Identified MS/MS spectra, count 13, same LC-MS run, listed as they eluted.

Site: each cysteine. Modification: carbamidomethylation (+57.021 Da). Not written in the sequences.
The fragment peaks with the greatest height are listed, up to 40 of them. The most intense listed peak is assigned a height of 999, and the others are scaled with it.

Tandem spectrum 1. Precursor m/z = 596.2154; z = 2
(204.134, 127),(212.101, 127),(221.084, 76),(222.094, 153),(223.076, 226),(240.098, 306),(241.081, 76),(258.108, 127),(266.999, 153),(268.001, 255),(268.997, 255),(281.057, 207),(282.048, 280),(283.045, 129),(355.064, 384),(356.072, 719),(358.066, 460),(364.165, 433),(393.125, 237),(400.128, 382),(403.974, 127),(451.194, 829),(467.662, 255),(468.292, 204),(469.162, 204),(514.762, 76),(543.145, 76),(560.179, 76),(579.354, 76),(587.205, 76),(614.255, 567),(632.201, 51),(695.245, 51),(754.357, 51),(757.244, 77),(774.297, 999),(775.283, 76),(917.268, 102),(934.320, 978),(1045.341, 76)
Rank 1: EQCCYSCGK
Conf.: 99%
Precursor neutral mass: 1190.416 Da
Stretches of unproven order: E1-Q2, G8-K9
Annotation: y6 774.297 | y7 934.320 | y4 451.194 | y5 614.255 | y3 364.165 | b3-H2O 400.128 | b2-H2O 240.098 | y7^2 467.662 | y2 204.134 | b2 258.108 | b2-NH3 241.081 | precursor-H2O^2 587.205 | y8-NH3 1045.341

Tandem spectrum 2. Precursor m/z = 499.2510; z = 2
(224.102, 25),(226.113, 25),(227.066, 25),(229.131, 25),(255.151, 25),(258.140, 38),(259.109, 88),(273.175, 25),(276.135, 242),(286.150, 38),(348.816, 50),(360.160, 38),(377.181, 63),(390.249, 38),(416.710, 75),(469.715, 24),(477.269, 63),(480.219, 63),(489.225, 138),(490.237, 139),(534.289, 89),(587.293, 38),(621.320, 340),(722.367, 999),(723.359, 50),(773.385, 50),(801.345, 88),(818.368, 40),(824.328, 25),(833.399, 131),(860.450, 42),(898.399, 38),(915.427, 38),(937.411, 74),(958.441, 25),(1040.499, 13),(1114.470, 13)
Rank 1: FQTSGSGSVK
Conf.: 90%
Precursor neutral mass: 996.487 Da
Stretches of unproven order: F1-Q2, S6-K10
Annotation: y8 722.367 | y7 621.320 | b2 276.135 | y9-NH3 833.399 | y6 534.289 | b2-NH3 259.109 | y9-H2O^2 416.710 | b3 377.181 | y5 477.269 | b3-NH3 360.160

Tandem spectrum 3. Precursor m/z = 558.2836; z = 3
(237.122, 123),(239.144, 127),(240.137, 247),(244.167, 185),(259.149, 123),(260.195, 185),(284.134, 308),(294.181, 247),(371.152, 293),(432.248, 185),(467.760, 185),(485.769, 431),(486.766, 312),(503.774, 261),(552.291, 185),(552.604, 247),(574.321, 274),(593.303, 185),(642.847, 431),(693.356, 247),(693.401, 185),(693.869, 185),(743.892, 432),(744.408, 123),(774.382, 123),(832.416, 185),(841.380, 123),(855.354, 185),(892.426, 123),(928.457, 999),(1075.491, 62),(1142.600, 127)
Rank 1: GETTVEKPGEAAASPTK
Conf.: 90%
Precursor neutral mass: 1671.829 Da
Stretches of unproven order: G1-E2, E6-K7, P8-A11, S14-K17
Annotation: y10 928.457 | y15^2 743.892 | y13^2 642.847 | b4-H2O 371.152 | y6 574.321 | precursor-NH3^3 552.604 | y14^2 693.356 | precursor-H2O^3 552.291 | y4 432.248 | y12^2 593.303

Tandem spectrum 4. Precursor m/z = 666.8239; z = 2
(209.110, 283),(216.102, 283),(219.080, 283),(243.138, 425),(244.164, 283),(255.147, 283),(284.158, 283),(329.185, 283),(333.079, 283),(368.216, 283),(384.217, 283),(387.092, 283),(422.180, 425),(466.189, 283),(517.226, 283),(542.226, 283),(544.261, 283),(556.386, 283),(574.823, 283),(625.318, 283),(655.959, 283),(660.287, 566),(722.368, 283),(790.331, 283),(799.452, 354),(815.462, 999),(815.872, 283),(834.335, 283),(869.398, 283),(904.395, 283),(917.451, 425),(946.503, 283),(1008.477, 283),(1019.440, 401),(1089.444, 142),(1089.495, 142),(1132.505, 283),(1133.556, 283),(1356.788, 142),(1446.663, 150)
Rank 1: GDVDMSGDLKAPK
Conf.: 90%
Source protein: PDZ domain-containing protein (A0A8K9UTV0)
Precursor neutral mass: 1331.633 Da
Stretches of unproven order: G1-D4, S6-D8, L9-A11, P12-K13
Annotation: y8 815.462 | y2 244.164 | y5 556.386 | y9 946.503 | b11 1089.495

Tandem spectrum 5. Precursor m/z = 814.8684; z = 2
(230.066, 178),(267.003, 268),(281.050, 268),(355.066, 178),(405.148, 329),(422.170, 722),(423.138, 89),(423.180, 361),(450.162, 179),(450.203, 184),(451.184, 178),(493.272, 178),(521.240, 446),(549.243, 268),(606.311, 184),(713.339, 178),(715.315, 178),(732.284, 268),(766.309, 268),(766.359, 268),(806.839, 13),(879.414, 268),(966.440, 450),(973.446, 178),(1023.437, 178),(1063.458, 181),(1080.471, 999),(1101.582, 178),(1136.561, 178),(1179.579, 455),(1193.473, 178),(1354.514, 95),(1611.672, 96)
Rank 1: (pyro)-QSNHVNSICSTWGR
Conf.: 90%
Precursor neutral mass: 1627.722 Da
Stretches of unproven order: Q1-H4, I8-C9, S10-R14
Annotation: y9 1080.471 | y10 1179.579 | y8 966.440 | b5 549.243 | y7 879.414 | y5 606.311 | y9-NH3 1063.458 | b9 1023.437

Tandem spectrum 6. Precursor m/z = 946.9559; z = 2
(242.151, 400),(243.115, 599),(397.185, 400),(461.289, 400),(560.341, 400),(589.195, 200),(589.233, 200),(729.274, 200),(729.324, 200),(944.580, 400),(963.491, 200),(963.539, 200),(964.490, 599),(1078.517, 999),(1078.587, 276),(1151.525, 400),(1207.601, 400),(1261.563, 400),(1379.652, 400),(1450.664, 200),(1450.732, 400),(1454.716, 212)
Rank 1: NQVTATAEDGSMQVINSK
Conf.: 90%
Precursor neutral mass: 1891.897 Da
Stretches of unproven order: N1-T4, T6-E8, G10-Q13, V14-K18
Annotation: y10 1078.517 | y5 560.341 | y12-NH3 1261.563 | y13 1379.652 | y9 963.491 | y14 1450.664

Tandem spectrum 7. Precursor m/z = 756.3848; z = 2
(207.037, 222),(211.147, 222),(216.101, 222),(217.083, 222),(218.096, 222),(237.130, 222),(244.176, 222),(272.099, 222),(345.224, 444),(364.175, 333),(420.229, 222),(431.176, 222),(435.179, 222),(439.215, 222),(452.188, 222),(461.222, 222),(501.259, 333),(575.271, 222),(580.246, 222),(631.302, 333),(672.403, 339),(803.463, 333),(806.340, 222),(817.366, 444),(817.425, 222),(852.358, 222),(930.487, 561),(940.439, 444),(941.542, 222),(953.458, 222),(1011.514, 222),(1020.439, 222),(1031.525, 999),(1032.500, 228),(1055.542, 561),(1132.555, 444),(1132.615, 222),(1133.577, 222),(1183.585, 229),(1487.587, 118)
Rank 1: LNTQDHMLVDAVR
Conf.: 90%
Precursor neutral mass: 1510.755 Da
Stretches of unproven order: L1-T3, D5-M7, V9-D10, A11-R13
Annotation: y9 1055.542 | y3 345.224 | y6 672.403 | y10 1183.585 | b10-H2O^2 575.271 | b8 953.458

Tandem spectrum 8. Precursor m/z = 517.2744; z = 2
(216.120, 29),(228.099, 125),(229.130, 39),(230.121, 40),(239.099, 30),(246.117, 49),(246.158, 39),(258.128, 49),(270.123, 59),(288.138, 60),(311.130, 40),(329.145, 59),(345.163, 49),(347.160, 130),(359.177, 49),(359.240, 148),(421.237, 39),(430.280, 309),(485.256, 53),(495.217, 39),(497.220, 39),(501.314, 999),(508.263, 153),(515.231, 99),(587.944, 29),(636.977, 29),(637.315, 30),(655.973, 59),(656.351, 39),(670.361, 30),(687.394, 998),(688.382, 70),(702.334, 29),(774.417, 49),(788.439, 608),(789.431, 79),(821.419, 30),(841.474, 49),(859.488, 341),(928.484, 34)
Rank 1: SSATWAALAR
Conf.: 99%
Precursor neutral mass: 1032.534 Da
Stretches of unproven order: A9-R10
Annotation: y5 501.314 | y6 687.394 | y7 788.439 | y8 859.488 | y4 430.280 | precursor-H2O^2 508.263 | y3 359.240 | b4 347.160 | b3-H2O 228.099 | b5-H2O 515.231 | b4-H2O 329.145 | y8-H2O 841.474 | y2-NH3 229.130 | y2 246.158 | y8-H2O^2 421.237 | y9-H2O 928.484 | y6-NH3 670.361

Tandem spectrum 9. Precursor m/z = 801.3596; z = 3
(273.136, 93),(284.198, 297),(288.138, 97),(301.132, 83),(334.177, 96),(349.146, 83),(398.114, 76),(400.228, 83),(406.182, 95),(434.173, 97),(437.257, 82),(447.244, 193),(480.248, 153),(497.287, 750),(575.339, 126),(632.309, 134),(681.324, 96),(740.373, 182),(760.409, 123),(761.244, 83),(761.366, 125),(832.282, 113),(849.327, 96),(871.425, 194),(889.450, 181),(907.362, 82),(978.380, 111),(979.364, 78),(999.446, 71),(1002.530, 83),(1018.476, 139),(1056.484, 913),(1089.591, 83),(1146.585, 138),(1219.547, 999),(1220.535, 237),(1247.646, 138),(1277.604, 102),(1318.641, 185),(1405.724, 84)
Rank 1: QCGSCWAFSATGSLEGQHYKK
Conf.: 90%
Precursor neutral mass: 2401.057 Da
Stretches of unproven order: Q1-F8, S9-A10, G12-S13, G16-Q17, H18-K21
Annotation: y7-H2O 871.425 | y7 889.450 | y11 1247.646 | y10 1146.585 | y4 575.339 | y6 760.409 | b7-H2O 832.282 | y13 1405.724 | y8 1002.530 | b6-H2O 761.244 | b8-H2O 979.364

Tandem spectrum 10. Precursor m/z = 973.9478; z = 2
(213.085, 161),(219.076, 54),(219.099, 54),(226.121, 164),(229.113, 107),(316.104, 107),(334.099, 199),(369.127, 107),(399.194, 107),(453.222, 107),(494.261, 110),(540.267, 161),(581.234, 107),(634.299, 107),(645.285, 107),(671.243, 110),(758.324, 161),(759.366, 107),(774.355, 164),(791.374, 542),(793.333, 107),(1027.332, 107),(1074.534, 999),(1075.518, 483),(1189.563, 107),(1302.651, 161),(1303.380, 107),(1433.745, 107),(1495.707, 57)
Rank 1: DMSPDVLDPSVPQYNNR
Conf.: 90%
Precursor neutral mass: 1945.881 Da
Stretches of unproven order: D1-V6, P9-V11, P12-R17
Annotation: y9 1074.534 | y6 791.374 | internal PQ 226.121 | y6-NH3 774.355 | internal PDVLD 540.267 | b7 758.324 | y11 1302.651 | y10 1189.563 | a2 219.076

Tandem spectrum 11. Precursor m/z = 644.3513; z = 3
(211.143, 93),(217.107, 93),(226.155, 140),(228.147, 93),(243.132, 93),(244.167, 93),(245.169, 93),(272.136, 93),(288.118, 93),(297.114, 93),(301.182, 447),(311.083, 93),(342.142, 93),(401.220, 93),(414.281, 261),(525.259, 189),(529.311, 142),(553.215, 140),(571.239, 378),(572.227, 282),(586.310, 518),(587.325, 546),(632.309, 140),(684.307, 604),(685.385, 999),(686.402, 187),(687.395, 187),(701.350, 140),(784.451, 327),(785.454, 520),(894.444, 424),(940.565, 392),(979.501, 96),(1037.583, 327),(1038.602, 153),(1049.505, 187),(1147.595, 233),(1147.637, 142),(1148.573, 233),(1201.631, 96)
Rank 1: SMNTHIPLPGVVVGDIGPK
Conf.: 90%
Precursor neutral mass: 1930.032 Da
Stretches of unproven order: S1-H5, P7-L8, P9-V11, G14-I16, P18-K19
Annotation: y7 685.385 | b6 684.307 | y6 586.310 | y3 301.182 | b8 894.444 | b5 571.239 | y8 784.451 | y11 1037.583 | b11 1147.595 | y2-H2O 226.155 | b5-H2O 553.215 | internal IP 211.143 | y2 244.167

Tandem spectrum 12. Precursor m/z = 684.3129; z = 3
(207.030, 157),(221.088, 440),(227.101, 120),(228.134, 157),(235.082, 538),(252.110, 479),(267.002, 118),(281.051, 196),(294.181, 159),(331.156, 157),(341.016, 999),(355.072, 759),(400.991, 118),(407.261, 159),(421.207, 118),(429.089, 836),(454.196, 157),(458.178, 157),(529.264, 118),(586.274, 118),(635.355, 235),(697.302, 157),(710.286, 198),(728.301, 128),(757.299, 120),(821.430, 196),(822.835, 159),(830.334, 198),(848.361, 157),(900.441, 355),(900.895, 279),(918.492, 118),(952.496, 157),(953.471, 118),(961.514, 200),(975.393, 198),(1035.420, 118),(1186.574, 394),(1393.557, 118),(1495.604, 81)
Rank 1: NHPESYHSFMWNNLFK
Conf.: 90%
Precursor neutral mass: 2049.917 Da
Stretches of unproven order: N1-H2, P3-Y6, S8-M10, F15-K16
Annotation: b2-NH3 235.082 | b2 252.110 | y9 1186.574 | y5 635.355 | b6-H2O 710.286 | y6 821.430 | y2 294.181 | y3 407.261 | b13^2 822.835 | b3-H2O 331.156 | b6 728.301 | b12-NH3^2 757.299

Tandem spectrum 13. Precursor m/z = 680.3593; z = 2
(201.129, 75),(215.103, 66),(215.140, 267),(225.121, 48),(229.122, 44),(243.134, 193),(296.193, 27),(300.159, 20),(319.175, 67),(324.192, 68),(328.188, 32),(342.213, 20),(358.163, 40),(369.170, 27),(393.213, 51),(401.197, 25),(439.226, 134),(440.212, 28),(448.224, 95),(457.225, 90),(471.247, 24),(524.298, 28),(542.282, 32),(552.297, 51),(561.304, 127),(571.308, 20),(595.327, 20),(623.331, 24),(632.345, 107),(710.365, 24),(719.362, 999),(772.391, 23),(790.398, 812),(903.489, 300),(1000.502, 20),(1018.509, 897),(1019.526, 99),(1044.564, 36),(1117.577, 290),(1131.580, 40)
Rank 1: ELVDLASALESGR
Conf.: 99%
Precursor neutral mass: 1358.704 Da
Stretches of unproven order: E1-L2, L9-E10, S11-R13
Annotation: y7 719.362 | y10 1018.509 | y8 790.398 | y9 903.489 | y11 1117.577 | a2 215.140 | b2 243.134 | b4-H2O 439.226 | y5 561.304 | y6 632.345 | b4 457.225 | b3-H2O 324.192 | y3 319.175 | internal VD 215.103 | b5-H2O 552.297 | b2-H2O 225.121 | internal LVD 328.188 | b6-H2O 623.331 | b7-H2O 710.365 | y8-H2O 772.391 | y10-H2O 1000.502

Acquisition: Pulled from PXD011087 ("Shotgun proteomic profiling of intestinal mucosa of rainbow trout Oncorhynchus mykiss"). The specimen is from Oncorhynchus mykiss. The sample: material: posterior intestinal mucosa; treatment: Yersinia ruckeri biotype 1 (CSF007-82) bath exposure; time: 3 days post exposure; extract: FASP tryptic digest. Proteins were proteolysed with trypsin. Acquired on TripleTOF 5600.